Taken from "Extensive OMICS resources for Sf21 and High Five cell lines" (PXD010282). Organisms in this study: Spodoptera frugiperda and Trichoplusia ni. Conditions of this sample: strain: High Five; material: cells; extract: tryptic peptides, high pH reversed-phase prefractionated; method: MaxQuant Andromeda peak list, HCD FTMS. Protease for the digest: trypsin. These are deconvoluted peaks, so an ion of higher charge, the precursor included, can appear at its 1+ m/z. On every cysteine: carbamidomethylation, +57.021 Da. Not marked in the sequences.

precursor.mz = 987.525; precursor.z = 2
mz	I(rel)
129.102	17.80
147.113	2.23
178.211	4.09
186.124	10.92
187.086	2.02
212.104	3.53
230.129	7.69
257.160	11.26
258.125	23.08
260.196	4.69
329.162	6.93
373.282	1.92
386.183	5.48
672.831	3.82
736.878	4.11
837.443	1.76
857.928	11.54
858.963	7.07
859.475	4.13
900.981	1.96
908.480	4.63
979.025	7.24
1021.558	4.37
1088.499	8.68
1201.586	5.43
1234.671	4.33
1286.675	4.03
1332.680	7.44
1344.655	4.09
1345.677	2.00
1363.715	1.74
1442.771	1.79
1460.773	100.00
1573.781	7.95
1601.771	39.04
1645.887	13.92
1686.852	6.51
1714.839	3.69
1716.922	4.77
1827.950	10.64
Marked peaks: -
Potential peptides: unknown
Observed mass: 1973.035 Da